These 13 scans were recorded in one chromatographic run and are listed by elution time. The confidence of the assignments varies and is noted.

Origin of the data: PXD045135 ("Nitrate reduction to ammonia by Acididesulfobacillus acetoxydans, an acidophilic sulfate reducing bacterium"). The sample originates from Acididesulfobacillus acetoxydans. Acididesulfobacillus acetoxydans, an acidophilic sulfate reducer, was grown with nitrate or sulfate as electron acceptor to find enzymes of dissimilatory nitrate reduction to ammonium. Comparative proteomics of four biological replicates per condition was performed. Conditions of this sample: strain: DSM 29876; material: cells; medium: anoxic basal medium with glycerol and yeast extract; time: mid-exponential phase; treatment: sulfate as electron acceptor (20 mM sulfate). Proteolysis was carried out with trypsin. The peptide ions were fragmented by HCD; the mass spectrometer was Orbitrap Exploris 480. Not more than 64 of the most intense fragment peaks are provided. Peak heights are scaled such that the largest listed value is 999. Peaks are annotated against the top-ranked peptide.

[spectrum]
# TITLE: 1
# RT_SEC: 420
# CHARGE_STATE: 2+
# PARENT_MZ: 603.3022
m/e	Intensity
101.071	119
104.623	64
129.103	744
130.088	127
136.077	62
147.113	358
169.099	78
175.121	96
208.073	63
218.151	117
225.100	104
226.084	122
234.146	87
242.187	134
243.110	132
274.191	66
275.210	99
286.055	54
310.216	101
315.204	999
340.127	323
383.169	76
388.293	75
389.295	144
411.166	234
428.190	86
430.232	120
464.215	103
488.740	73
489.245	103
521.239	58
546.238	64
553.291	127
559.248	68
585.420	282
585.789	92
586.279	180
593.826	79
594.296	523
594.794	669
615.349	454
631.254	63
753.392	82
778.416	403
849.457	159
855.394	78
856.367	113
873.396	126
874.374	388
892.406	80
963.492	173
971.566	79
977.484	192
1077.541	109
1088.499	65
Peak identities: y_1 147.113, y_2 218.151, y_3 315.204, y_4 430.232, y_6 615.349, y_7 778.416, y_8 849.457, y_9 963.492, y_10 1077.541, b_2 243.110, b_4 428.190, y_1-H2O 129.103, y_1-NH3 130.088, b_2-H2O 225.100, b_2-NH3 226.084, b_3-NH3 340.127, b_4-NH3 411.166, b_6-NH3 631.254, b_8-H2O 873.396, b_8-NH3 874.374, b_10-H2O 2+ 521.239, a_1 101.071, prec-H2O 2+ 594.296, prec-NH3 2+ 594.794, internal-PA 169.099, internal-YGKD 464.215, Imm-Y 136.077
Rank 1: QNNAYGKDPAK
Chance of being right: 99%
Precursor error: +5.1 ppm; Precursor neutral mass: 1204.590 Da; Cleavage: one end was not made by the enzyme

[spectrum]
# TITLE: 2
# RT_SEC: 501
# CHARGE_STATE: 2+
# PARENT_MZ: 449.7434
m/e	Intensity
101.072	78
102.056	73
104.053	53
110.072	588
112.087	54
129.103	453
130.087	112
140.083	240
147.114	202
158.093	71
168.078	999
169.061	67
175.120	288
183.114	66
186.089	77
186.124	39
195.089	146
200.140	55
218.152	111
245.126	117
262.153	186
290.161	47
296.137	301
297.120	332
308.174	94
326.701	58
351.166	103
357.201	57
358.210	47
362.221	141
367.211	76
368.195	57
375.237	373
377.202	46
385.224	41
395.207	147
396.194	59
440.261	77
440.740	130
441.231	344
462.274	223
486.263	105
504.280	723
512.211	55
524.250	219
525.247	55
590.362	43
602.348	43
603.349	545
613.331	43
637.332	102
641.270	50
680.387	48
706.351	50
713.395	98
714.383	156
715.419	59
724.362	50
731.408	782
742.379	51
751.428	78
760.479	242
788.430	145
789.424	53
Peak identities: none
Rank 1: unassigned
Precursor neutral mass: 897.472 Da

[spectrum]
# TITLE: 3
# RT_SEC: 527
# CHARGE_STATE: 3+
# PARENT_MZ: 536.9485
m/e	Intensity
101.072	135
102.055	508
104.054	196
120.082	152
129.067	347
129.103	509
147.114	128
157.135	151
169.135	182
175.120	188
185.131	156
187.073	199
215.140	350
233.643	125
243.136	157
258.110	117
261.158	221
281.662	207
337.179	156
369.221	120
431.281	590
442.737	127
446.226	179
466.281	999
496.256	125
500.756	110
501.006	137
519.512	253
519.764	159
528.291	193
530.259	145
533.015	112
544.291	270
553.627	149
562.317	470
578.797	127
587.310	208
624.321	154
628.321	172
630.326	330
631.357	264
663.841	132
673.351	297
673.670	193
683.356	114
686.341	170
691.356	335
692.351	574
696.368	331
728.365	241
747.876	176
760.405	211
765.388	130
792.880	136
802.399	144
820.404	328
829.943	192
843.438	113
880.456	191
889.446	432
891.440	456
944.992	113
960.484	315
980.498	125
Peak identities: y_1 175.120, y_3 369.221, y_4 466.281, y_4 2+ 233.643, y_6 696.368, y_7 843.438, y_8 980.498, y_11 2+ 683.356, y_12 2+ 747.876, b_2 243.136, b_5 628.321, b_6 765.388, a_2 215.140, Imm-Q 101.072, Imm-E 102.055, Imm-F 120.082
Rank 1: LEEKQHFTEPPPR with an M+1 precursor
Chance of being right: 99%
Precursor neutral mass: 1607.824 Da (M+1 peak)

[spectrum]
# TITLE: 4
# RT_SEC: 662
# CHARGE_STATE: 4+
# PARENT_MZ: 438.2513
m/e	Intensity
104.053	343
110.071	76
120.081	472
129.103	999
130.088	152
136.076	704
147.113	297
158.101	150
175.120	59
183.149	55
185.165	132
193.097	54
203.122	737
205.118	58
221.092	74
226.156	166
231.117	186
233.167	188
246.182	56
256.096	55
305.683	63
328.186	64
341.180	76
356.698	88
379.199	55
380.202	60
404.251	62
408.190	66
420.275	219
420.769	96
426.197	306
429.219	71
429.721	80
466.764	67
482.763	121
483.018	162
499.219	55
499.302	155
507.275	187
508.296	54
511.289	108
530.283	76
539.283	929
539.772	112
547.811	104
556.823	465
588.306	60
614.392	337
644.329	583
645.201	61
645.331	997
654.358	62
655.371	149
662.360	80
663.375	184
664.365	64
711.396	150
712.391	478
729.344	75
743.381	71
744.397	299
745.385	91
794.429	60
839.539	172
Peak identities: y_1 147.113, y_3 404.251, y_5 614.392, y_7 839.539, y_7 2+ 420.275, y_9 2+ 499.302, y_10 2+ 556.823, y_13 2+ 711.396, b_4 426.197, b_5 539.283, y_1-H2O 129.103, y_1-NH3 130.088, y_10-H2O 2+ 547.811, b_4-H2O 408.190, a_5 511.289, internal-LVD 328.186
Rank 1: EAKD[Dehydrated]LVDSAPKPIKEK
Chance of being right: 70%
Alternatives: E[Dehydrated]AKDLVDSAPKPIKEK - 15%; something else - 15%
Precursor neutral mass: 1748.976 Da

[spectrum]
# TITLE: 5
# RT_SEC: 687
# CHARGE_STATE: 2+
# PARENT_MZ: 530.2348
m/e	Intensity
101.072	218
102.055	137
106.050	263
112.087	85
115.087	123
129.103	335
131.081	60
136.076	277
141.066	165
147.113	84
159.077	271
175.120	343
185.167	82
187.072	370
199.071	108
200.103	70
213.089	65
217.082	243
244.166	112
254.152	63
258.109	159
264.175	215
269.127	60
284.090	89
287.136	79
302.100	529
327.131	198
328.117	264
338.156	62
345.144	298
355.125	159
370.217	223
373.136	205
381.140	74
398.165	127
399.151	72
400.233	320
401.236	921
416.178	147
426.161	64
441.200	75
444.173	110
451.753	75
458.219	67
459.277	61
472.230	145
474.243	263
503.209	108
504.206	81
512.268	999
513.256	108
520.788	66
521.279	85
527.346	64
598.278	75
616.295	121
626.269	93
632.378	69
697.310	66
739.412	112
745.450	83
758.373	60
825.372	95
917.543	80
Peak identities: y_1 106.050, y_2 217.082, y_3 345.144, y_4 416.178, y_5 503.209, y_6 616.295, y_8 758.373, b_2 187.072, b_3 302.100, b_4 373.136, b_5 444.173, y_2-H2O 199.071, y_3-H2O 327.131, y_3-NH3 328.117, y_4-H2O 398.165, y_4-NH3 399.151, y_6-H2O 598.278, b_3-H2O 284.090, b_4-H2O 355.125, b_5-H2O 426.161, b_8-H2O 697.310, b_9-H2O 825.372, a_2 159.077, internal-DAA 258.109, internal-SAQ-H2O 269.127, internal-SAQ 287.136, Imm-Q 101.072
Rank 1: ADDAALSAQE[Dehydrated]S
Chance of being right: 80%
Alternatives: ADDAALSAQES[Dehydrated] - 10%
Precursor neutral mass: 1058.455 Da

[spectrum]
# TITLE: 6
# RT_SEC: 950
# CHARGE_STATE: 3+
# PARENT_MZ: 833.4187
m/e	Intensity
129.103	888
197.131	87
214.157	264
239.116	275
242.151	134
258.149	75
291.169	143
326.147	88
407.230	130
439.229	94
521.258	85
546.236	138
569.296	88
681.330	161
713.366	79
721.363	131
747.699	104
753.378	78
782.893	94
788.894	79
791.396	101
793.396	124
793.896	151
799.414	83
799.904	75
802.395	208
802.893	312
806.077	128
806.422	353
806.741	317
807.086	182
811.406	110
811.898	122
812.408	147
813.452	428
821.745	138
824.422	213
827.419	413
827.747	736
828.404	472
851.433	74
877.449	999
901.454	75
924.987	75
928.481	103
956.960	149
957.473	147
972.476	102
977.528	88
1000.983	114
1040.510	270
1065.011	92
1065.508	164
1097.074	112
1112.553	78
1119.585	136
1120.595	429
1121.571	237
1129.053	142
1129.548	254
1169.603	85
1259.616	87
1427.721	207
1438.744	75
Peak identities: y_3 291.169, y_7 681.330, y_9 877.449, y_9 2+ 439.229, y_10 1040.510, y_16 2+ 799.414, y_18 2+ 956.960, y_20 2+ 1065.011, y_21 2+ 1129.053, b_2 242.151, b_7 901.454, b_8 972.476, b_14 2+ 811.406, y_1-H2O 129.103, y_9-CH4SO 813.452, y_9-CH4SO 2+ 407.230, b_5-NH3 569.296, b_9-H2O 2+ 521.258, b_10-H2O 1112.553, b_13-NH3 2+ 721.363, b_14-H2O 2+ 802.395, b_14-NH3 2+ 802.893, a_2 214.157, prec-H2O 3+ 827.419, prec-NH3 3+ 827.747, y_20 2+ isotope 1065.508, y_21 2+ isotope 1129.548
Rank 1: QLKESPW[Dioxidation]ASAAEKYPVGSM[Oxidation]VSGK
Chance of being right: 40%
Alternatives: something else - 60%
Precursor neutral mass: 2497.234 Da

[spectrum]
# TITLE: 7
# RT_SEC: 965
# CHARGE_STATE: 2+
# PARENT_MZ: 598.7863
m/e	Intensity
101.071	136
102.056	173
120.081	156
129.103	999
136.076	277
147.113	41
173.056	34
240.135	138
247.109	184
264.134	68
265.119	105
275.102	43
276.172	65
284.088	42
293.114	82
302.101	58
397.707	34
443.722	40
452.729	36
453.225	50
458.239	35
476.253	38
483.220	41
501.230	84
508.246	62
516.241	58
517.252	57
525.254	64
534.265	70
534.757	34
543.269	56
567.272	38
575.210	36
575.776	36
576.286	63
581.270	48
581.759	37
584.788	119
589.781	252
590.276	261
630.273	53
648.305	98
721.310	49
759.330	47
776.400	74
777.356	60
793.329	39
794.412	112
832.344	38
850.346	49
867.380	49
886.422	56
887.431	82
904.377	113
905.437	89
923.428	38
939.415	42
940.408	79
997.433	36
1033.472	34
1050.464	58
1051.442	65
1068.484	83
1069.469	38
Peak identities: y_1 147.113, y_7 794.412, y_7 2+ 397.707, y_8 905.437, y_8 2+ 453.225, y_9 1068.484, y_9 2+ 534.757, b_5 575.210, b_7 832.344, b_9 1050.464, y_1-H2O 129.103, y_2-H2O 276.172, y_7-H2O 776.400, y_8-H2O 887.431, b_2-NH3 275.102, a_1 101.071, a_2 264.134, prec-H2O 2+ 589.781, prec-NH3 2+ 590.276, internal-E[Dehydrated]GD 284.088, internal-GDE 302.101, internal-EKAF 476.253, Imm-E 102.056, Imm-F 120.081, Imm-Y 136.076
Rank 1: QYE[Dehydrated]GDEKAFK
Chance of being right: 65%
Alternatives: QYEGD[Dehydrated]EKAFK - 10%; QYEGDE[Dehydrated]KAFK - 10%; something else - 15%
Precursor neutral mass: 1195.558 Da

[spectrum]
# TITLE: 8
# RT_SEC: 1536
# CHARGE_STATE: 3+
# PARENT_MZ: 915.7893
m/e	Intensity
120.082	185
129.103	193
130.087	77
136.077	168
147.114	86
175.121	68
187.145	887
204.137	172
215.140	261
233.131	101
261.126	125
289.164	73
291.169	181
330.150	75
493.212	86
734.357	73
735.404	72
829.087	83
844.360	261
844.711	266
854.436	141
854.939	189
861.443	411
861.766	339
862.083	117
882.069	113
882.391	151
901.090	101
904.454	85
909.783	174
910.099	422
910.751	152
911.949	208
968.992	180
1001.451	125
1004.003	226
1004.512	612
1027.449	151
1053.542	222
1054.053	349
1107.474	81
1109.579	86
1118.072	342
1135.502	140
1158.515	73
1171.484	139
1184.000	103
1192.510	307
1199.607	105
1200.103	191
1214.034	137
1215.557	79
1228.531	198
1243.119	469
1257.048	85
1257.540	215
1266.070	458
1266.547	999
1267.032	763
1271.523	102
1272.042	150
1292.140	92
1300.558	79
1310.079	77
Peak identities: y_1 175.121, y_3 289.164, y_13 2+ 734.357, y_15 2+ 854.939, y_17 2+ 968.992, y_18 2+ 1004.512, y_19 2+ 1054.053, y_20 2+ 1118.072, y_21 2+ 1199.607, y_22 2+ 1243.119, y_22 3+ 829.087, b_2 261.126, b_3-H2O 330.150, b_4-H2O 493.212, b_8-H2O 904.454, a_2 233.131, prec-H2O 3+ 909.783, prec-NH3 3+ 910.099, Imm-Y 136.077, y_21 2+ isotope 1200.103
Rank 1: YPSYQVALDQLHN[Deamidated]TPENRVTEGGR
Chance of being right: 45%
Alternatives: YPSYQVALDQLHNTPEN[Deamidated]RVTEGGR - 35%; something else - 20%
Precursor neutral mass: 2744.346 Da

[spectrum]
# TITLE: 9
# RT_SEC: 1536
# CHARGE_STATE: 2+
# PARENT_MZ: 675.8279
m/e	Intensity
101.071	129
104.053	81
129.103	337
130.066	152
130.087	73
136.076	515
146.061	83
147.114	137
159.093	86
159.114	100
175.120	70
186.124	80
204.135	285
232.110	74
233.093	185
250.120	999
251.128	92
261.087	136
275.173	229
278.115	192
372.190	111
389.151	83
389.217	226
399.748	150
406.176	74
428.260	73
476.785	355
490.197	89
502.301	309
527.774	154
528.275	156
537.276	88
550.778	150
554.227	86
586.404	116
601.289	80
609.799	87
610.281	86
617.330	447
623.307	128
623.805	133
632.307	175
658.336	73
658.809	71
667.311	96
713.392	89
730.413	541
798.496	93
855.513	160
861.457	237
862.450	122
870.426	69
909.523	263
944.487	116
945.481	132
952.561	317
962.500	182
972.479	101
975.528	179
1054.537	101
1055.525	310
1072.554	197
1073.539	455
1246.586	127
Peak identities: y_1 147.114, y_2 204.135, y_3 275.173, y_4 389.217, y_5 502.301, y_6 617.330, y_7 730.413, y_8 861.457, y_9 962.500, y_10 1073.539, y_10 2+ 537.276, b_2 278.115, b_3 389.151, b_4 490.197, y_1-H2O 129.103, y_1-NH3 130.087, y_2-H2O 186.124, y_4-NH3 372.190, y_7-NH3 713.392, y_9-H2O 944.487, y_9-NH3 945.481, y_10-H2O 1055.525, y_11-H2O 2+ 609.799, b_2-NH3 261.087, a_2 250.120, prec-NH3 2+ 667.311, Imm-M 104.053, Imm-Y 136.076
Rank 1: NYQ[Ammonia-loss]TMLDLNAGK
Chance of being right: 70%
Alternatives: something else - 30%
Precursor neutral mass: 1349.641 Da

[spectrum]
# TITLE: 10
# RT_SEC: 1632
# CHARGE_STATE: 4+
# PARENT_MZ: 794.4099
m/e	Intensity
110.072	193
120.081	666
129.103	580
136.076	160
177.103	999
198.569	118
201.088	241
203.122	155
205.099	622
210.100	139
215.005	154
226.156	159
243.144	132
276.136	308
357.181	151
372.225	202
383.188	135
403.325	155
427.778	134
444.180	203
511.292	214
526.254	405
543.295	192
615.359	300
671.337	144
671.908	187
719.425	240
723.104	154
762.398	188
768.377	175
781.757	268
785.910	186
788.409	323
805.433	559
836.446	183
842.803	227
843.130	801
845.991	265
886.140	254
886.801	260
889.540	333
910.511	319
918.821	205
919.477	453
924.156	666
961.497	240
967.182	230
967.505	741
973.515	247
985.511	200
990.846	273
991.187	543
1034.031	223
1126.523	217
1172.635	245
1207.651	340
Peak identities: y_4 372.225, y_7 719.425, y_9 889.540, y_12 2+ 615.359, y_13 2+ 671.908, y_21 3+ 781.757, y_22 2+ 1207.651, y_22 3+ 805.433, y_23 3+ 843.130, y_24 3+ 886.140, y_25 3+ 924.156, y_26 3+ 967.182, y_27 3+ 990.846, b_2 205.099, b_3 276.136, y_1-H2O 129.103, a_2 177.103, internal-AE 201.088, internal-PK 226.156, internal-NEL 357.181, internal-PKN[Deamidated]GL 511.292, Imm-H 110.072, Imm-F 120.081, y_27 3+ isotope 991.187
Rank 1: GFAENELAEQELSERELPKN[Deamidated]GLPLHGPAK
Chance of being right: 85%
Alternatives: something else - 15%
Precursor error: +3.5 ppm; Precursor neutral mass: 3173.610 Da

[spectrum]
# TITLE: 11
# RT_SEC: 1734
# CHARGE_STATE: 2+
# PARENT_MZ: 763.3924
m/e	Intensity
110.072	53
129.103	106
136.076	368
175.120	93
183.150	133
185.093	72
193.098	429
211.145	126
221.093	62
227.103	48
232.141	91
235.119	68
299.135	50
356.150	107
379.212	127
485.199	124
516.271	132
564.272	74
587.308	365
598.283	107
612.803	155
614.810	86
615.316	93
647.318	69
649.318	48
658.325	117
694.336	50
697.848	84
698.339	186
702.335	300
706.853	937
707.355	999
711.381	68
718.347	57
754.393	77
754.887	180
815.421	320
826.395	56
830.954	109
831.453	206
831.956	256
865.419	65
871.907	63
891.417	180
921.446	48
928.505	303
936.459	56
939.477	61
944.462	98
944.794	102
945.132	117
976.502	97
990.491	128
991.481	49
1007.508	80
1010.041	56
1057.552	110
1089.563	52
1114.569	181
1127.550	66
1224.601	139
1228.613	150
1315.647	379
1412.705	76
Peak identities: y_1 175.120, y_2 232.141, y_3 379.212, y_4 516.271, y_5 587.308, y_6 702.335, y_7 815.421, y_8 928.505, y_9 1057.552, y_10 1114.569, y_11 1228.613, y_11 2+ 614.810, y_12 1315.647, y_12 2+ 658.325, y_13 1412.705, y_13 2+ 706.853, b_2 211.145, b_6 598.283, b_9 939.477, y_12-H2O 2+ 649.318, y_13-H2O 2+ 697.848, y_13-NH3 2+ 698.339, a_2 183.150, prec-H2O 2+ 754.393, prec-NH3 2+ 754.887, internal-PS 185.093, internal-PSN 299.135, internal-PSNGE 485.199, Imm-H 110.072, y_11 2+ isotope 615.316, y_13 2+ isotope 707.355
Rank 1: IPSNGELLDAHFGR
Chance of being right: 99%
Precursor error: +1.2 ppm; Precursor neutral mass: 1524.770 Da; Cleavage: one end was not made by the enzyme

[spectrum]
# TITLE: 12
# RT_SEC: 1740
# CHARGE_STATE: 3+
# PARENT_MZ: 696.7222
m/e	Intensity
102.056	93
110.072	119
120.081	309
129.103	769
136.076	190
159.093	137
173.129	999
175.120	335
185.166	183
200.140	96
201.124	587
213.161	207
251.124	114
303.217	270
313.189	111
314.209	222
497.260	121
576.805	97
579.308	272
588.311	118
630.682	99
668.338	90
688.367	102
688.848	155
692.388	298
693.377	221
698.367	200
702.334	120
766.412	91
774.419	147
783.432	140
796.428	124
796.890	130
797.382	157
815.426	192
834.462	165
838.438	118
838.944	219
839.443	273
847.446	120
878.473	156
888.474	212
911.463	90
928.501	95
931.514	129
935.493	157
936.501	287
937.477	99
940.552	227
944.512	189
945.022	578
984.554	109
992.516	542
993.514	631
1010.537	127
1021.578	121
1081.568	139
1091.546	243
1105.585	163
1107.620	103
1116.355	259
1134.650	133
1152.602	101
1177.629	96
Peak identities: y_1 175.120, y_5 579.308, y_6 692.388, y_7 878.473, y_8 935.493, y_9 992.516, y_10 1105.585, y_15 2+ 838.438, y_17 2+ 944.512, b_2 201.124, b_3 314.209, a_2 173.129, internal-QAL 313.189, Imm-E 102.056, Imm-H 110.072, Imm-W 159.093, y_15 2+ isotope 838.944, y_15 2+ 2nd isotope 839.443, y_9 isotope 993.514
Rank 1: TVLVEKNQALGGWLN[Ammonia-loss]GLHR
Chance of being right: 70%
Alternatives: something else - 30%
Precursor neutral mass: 2087.145 Da

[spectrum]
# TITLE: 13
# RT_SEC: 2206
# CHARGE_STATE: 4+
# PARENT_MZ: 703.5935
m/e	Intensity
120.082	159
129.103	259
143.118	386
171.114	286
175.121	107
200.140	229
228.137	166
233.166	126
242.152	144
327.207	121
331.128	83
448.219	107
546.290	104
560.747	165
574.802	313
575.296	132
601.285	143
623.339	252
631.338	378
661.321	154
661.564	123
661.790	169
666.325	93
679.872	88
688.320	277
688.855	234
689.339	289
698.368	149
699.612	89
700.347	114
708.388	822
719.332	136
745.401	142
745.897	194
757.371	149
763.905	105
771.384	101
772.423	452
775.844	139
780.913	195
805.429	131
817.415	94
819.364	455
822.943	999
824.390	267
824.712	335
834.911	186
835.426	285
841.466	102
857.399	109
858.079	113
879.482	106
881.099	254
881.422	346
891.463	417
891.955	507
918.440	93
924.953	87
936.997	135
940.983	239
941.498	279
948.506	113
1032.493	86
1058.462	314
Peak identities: y_1 175.121, y_10 2+ 546.290, y_11 2+ 574.802, y_12 2+ 631.338, y_13 2+ 688.855, y_14 2+ 745.401, y_15 2+ 780.913, y_23 3+ 824.390, y_24 3+ 857.399, y_25 3+ 881.099, b_2 171.114, b_3 242.152, a_2 143.118, Imm-F 120.082, y_14 2+ isotope 745.897
Rank 1: AVAVSDIPAEEMALDIGPASAERFASR with a potassium ion in place of a proton (+37.956 Da) (unlocalised)
Chance of being right: 40%
Alternatives: something else - 60%
Precursor neutral mass: 2810.345 Da